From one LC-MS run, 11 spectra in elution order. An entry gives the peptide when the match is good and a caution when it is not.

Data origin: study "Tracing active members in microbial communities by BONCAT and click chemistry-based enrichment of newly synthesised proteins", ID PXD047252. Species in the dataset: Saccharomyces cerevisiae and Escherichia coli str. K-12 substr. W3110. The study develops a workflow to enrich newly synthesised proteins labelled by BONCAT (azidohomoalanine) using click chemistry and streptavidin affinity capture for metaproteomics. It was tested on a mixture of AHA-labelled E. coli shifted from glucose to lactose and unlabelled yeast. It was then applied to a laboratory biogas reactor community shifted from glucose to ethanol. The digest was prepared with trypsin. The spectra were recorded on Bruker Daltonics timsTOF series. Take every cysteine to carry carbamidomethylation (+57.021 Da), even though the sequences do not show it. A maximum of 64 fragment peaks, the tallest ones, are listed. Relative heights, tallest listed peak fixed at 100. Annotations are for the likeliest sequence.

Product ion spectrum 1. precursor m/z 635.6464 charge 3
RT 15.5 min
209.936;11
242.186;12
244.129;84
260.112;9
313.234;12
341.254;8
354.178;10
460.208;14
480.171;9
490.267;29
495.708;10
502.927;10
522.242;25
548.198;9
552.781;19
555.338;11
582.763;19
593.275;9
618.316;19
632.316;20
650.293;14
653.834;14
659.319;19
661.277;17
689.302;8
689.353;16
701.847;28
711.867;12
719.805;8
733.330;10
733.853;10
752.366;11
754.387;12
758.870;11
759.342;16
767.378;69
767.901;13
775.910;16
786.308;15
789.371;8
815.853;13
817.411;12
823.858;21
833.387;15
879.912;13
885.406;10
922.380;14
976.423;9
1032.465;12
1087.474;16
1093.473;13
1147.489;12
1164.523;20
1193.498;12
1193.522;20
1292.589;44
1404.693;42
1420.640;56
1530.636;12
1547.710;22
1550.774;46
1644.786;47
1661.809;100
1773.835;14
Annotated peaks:
  242.19 b2+
  244.13 y2+
  341.25 b3+
  354.18 y3-H2O+
  460.21 internal HNHA
  632.32 b11++
  659.32 b12-NH3++
  758.87 b14-NH3++
  767.38 b14++
  823.86 y15-NH3++
  1644.79 b15-NH3+
  1661.81 b15+
  1773.84 y16-H2O+
Sequences that fit:
  LKVYAGNEHNHAAQQPQ: 0.40
  none of these: 0.60
Measured neutral mass: 1903.917 Da

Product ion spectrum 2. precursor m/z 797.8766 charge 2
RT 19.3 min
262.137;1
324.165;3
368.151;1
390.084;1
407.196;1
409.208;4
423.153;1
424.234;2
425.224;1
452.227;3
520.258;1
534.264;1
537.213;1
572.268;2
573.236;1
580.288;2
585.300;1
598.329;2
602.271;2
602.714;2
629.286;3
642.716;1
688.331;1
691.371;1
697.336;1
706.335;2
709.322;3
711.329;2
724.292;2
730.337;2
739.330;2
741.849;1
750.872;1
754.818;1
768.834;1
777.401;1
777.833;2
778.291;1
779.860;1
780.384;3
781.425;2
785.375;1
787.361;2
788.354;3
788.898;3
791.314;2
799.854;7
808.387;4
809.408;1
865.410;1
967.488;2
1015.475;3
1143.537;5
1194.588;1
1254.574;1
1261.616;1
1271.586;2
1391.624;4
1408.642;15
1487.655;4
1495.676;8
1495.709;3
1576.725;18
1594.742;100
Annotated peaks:
  262.14 y2+
  324.17 b3+
  409.21 y3+
  452.23 b4+
  572.27 y4+
  580.29 b5+
  629.29 y5+
  709.32 b6+
  730.34 y6+
  739.33 y13-H2O++
  787.36 y7+
  808.39 b7+
  865.41 b8+
  1015.48 y9+
  1143.54 y10+
  1254.57 y11-NH3+
  1271.59 y11+
  1391.62 y12-NH3+
  1408.64 y12+
  1495.68 y13+
  1594.74 precursor+
Sequences that fit:
  VSHQQEVGTGYFDK: 0.99
Calculated monoisotopic mass: 1593.7423 Da; Matched intensity: 66%; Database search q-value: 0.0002; Measured neutral mass: 1593.739 Da

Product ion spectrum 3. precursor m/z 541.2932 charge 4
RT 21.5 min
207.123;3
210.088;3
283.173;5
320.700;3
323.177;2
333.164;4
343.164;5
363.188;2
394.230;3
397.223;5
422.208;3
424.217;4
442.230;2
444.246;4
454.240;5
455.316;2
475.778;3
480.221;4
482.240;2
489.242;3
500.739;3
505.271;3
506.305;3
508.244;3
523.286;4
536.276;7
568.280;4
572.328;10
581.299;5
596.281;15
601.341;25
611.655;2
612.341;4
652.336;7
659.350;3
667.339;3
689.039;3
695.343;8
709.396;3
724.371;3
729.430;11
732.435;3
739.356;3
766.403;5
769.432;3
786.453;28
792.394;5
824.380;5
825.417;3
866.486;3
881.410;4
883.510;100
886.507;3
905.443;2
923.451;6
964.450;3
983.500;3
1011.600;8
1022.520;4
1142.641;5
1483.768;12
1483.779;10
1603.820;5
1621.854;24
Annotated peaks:
  424.22 b5-H2O+
  442.23 b5+
  480.22 internal HNVE
  506.31 y10++
  523.29 b6-H2O+
  601.34 y6+
  689.04 y20+++
  729.43 y7+
  769.43 y8-NH3+
  786.45 y8+
  792.39 b8+
  866.49 y9-NH3+
  883.51 y9+
  983.50 y19++
  1011.60 y10+
  1142.64 y11+
  1603.82 y15-H2O+
  1621.85 y15+
Sequences that fit:
  PVGSTVHNVEMKPGKGGQLAR: 0.99
Calculated monoisotopic mass: 2161.1426 Da; Matched intensity: 54%; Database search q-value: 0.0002; Measured neutral mass: 2161.144 Da

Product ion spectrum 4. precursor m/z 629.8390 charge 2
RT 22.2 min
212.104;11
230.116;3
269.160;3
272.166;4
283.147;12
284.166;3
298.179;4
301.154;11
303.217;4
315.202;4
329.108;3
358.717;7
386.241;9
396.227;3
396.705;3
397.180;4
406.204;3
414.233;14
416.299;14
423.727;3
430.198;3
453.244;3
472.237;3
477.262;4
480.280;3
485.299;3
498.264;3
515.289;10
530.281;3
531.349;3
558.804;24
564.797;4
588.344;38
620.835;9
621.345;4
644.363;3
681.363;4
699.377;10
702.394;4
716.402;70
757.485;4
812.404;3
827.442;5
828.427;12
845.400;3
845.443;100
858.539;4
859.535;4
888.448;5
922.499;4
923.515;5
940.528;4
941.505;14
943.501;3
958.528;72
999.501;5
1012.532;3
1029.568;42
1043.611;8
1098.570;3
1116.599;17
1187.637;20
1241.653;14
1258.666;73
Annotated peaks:
  212.10 b3-H2O+
  230.12 b3+
  301.15 b4+
  303.22 y2+
  386.24 a5+
  396.23 b5-H2O+
  414.23 b5+
  416.30 y3+
  515.29 y9++
  558.80 y10++
  588.34 y5+
  620.84 precursor-H2O++
  699.38 y6-NH3+
  716.40 y6+
  827.44 y7-H2O+
  828.43 y7-NH3+
  845.44 y7+
  940.53 y8-H2O+
  941.51 y8-NH3+
  958.53 y8+
  1012.53 y9-NH3+
  1029.57 y9+
  1098.57 y10-H2O+
  1116.60 y10+
  1187.64 y11+
  1258.67 precursor+
Sequences that fit:
  AASALEQGDLKR: 0.99
Calculated monoisotopic mass: 1257.6677 Da; Matched intensity: 79%; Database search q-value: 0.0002; Measured neutral mass: 1257.663 Da

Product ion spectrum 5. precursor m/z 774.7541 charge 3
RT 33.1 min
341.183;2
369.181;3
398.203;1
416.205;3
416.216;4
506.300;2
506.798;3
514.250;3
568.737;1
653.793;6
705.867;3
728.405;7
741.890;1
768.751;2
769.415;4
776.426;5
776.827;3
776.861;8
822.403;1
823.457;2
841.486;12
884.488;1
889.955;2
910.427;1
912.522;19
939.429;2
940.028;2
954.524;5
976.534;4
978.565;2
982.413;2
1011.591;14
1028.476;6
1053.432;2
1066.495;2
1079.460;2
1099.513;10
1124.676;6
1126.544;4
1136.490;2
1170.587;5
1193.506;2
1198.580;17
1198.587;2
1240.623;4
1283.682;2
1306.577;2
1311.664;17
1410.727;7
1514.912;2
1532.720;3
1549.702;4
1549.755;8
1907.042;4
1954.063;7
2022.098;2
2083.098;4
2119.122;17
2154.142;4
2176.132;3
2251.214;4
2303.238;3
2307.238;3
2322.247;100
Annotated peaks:
  398.20 y4-H2O+
  416.22 y4+
  506.30 y10++
  705.87 b13++
  728.41 y7+
  768.75 precursor-H2O+++
  841.49 y8+
  912.52 y9+
  1011.59 y10+
  1028.48 b9+
  1099.51 b10+
  1124.68 y11+
  1170.59 a11+
  1198.59 b11+
  1311.66 b12+
  1410.73 b13+
  1907.04 b18+
  1954.06 y18+
  2119.12 b20+
  2154.14 y20+
  2176.13 b21+
  2251.21 y21+
  2322.25 precursor+
Sequences that fit:
  APAEPQRYDAVLVAIGRVPN(deam)GK: 0.85
  none of these: 0.15
Calculated monoisotopic mass: 2321.2492 Da; Matched intensity: 65%; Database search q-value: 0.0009; Measured neutral mass: 2321.240 Da

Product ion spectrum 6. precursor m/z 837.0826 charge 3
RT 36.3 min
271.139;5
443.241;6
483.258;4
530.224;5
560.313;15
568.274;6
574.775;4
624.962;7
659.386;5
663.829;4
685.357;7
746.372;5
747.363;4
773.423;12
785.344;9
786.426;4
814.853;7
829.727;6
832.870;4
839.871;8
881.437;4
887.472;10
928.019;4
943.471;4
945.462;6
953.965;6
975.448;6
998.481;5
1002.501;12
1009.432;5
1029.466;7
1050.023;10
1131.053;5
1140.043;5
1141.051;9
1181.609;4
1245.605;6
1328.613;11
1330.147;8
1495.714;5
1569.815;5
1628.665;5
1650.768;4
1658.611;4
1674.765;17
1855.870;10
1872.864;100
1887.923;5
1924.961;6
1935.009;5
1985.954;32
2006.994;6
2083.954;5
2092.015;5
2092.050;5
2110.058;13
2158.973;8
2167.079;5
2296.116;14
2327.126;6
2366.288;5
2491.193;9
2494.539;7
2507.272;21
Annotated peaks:
  271.14 b3+
  560.31 y5+
  568.27 b6-H2O+
  574.78 y10-NH3++
  659.39 y6+
  663.83 b12-H2O++
  773.42 y7+
  887.47 y8+
  953.97 y16-NH3++
  975.45 b17++
  1002.50 y9+
  1140.04 y20-NH3++
  1181.61 b11+
  1328.61 y11+
  1650.77 y14-NH3+
  2092.05 y18-H2O+
  2110.06 y18+
  2296.12 y20+
Sequences that fit:
  (carb)-AVGESVQKPLEYYDNNVNGTLR: 0.40
  none of these: 0.60
Measured neutral mass: 2508.226 Da

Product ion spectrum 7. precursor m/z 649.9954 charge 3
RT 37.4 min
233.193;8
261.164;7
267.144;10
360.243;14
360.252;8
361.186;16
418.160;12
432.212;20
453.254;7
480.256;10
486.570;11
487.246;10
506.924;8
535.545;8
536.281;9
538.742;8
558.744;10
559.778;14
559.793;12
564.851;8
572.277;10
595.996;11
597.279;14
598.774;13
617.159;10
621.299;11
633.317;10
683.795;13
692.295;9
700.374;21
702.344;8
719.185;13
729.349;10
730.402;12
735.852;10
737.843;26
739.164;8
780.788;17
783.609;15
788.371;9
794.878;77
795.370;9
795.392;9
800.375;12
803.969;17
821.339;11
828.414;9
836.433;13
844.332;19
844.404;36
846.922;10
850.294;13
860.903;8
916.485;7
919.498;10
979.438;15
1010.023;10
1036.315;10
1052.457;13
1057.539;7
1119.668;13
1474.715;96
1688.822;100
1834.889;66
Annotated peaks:
  261.16 b2+
  361.19 internal FVN
  559.78 y9++
  700.37 y6+
  729.35 b12-NH3++
  794.88 y13++
  795.37 b13++
  844.40 y14++
  1474.72 b12+
  1834.89 y15+
Sequences that fit:
  IFVNPMQFDRPEDLAR: 0.80
  none of these: 0.20
Measured neutral mass: 1946.964 Da

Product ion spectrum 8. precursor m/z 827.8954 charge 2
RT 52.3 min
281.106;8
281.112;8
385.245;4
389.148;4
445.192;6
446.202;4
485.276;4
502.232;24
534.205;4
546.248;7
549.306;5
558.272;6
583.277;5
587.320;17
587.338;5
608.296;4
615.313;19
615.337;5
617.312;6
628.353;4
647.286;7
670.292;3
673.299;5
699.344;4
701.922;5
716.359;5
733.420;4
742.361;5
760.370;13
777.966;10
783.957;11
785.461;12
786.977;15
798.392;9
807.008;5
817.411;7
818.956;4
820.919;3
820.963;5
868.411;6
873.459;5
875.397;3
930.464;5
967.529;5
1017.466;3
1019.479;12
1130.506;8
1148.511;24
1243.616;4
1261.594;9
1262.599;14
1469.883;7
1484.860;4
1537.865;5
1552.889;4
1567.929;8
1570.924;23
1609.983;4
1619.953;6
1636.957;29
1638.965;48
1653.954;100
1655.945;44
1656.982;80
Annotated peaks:
  281.11 y2+
  502.23 b4+
  587.32 a5+
  615.31 b5+
  716.36 b6+
  817.41 b7+
  1130.51 b10-H2O+
  1148.51 b10+
  1261.59 b11+
  1262.60 b11+ iso1
Sequences that fit:
  LMEQITTSDELIDF: 0.99
Calculated monoisotopic mass: 1653.7808 Da; Matched intensity: 18%; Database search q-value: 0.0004; Measured neutral mass: 1653.776 Da

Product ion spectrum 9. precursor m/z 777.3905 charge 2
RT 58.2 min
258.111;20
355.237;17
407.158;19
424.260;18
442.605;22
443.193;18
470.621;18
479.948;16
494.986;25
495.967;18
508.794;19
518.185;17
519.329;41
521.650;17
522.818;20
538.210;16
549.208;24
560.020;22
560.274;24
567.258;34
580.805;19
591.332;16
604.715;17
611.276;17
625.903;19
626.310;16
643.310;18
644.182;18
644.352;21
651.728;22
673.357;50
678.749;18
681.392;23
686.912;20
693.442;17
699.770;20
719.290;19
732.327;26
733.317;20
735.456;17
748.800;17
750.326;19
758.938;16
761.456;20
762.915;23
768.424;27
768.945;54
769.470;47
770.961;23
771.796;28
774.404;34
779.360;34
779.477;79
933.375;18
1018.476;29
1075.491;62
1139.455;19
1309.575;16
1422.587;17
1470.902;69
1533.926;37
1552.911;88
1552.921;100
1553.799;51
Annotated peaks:
  560.27 b5+
  673.36 b6+
  774.40 b7+
  1018.48 b9+
  1075.49 b10+
Sequences that fit:
  VSLMEITEDGYAIL: 0.85
  none of these: 0.15
Calculated monoisotopic mass: 1552.7695 Da; Matched intensity: 11%; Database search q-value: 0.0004; Measured neutral mass: 1552.766 Da

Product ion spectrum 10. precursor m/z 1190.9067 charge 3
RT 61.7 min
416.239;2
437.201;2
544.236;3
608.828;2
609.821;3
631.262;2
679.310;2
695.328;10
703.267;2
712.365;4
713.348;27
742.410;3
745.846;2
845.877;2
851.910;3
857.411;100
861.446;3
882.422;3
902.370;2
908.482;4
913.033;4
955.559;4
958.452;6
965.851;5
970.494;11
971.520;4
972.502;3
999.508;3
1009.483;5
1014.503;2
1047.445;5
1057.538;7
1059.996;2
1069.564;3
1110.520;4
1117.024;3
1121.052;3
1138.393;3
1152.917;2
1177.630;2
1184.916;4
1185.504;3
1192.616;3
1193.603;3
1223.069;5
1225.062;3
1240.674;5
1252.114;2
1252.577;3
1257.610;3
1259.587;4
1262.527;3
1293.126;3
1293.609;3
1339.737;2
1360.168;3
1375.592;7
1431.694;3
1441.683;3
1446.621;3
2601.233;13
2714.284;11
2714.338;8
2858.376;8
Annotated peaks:
  608.83 y11++
  695.33 b7-H2O+
  713.35 b7+
  857.41 y8+
  970.49 y9+
  1069.56 y10+
  1184.92 precursor-H2O+++
  1240.67 b12+
  1339.74 b13+
  2601.23 b25+
  2714.34 b26+
  2858.38 y27+
Sequences that fit:
  EANN(deam)LGIPVFAIVDTNSDPDGVDFVIPGNDDAIR: 0.25
  EAN(deam)NLGIPVFAIVDTNSDPDGVDFVIPGNDDAIR: 0.25
  none of these: 0.50
Measured neutral mass: 3569.698 Da

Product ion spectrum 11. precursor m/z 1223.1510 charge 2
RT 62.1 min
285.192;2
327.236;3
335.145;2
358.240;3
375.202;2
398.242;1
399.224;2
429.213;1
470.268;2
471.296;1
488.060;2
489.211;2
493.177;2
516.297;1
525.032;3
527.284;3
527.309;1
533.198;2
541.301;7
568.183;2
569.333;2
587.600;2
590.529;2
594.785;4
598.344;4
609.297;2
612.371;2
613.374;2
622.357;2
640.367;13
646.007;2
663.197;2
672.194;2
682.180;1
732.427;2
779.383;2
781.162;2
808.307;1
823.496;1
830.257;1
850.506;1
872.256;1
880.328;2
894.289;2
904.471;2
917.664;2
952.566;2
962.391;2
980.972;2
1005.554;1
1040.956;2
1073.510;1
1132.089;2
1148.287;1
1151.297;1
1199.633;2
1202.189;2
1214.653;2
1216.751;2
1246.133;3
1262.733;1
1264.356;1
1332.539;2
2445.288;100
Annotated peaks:
  470.27 b5+
  541.30 b6+
  612.37 a7+
  622.36 b7-H2O+
  640.37 b7+
  779.38 y7+
  850.51 b9+
  1005.55 y9+
  1214.65 precursor-NH3++
  2445.29 precursor+
Sequences that fit:
  ALGLDAVPIEGFDAAILDAEFGLK: 0.80
  none of these: 0.20
Measured neutral mass: 2444.287 Da